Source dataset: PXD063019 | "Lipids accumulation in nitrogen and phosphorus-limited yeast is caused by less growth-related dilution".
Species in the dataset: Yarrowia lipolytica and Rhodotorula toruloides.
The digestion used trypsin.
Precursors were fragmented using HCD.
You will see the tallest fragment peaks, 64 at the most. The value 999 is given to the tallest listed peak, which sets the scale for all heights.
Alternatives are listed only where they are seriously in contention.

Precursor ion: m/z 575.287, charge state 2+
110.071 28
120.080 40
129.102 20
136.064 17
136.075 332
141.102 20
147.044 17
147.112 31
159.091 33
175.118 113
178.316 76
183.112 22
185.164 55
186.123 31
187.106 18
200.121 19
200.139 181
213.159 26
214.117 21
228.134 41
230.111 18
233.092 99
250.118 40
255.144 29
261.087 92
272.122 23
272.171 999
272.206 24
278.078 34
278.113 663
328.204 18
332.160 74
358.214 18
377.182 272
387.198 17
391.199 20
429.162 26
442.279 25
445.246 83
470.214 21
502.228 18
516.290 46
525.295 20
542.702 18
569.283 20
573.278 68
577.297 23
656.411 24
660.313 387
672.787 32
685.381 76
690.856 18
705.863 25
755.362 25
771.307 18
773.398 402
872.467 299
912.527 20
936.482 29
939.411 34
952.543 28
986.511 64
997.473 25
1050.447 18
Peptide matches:
* YNVLSWDPR [99%]
Modified residues: none
Elemental formula: C53H76N14O15
Calculated monoisotopic mass: 1148.5615 Da
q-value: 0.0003
Source protein: FGENESH: predicted gene_3.453 protein (FGENESH: predicted gene_3.453, A0A0K3CG16)
Position in protein: 143-151
Protein's organism: Rhodotorula toruloides
Residues the ladder does not order: none
Interpreted peaks: 175.118: y1 | 272.171: y2 | 387.198: y3 | 573.278: y4 | 660.313: y5 | 773.398: y6 | 872.467: y7 | 986.511: y8 | 278.113: b2 | 377.182: b3 | 577.297: b5 | 255.144: y2-NH3 | 261.087: b2-NH3 | 250.118: a2 | 185.164: int(VL-CO) | 186.123: int(NV-CO) | 213.159: int(VL) | 214.117: int(NV) | 502.228: int(LSWD) | 136.075: Imm-Y | 159.091: Imm-W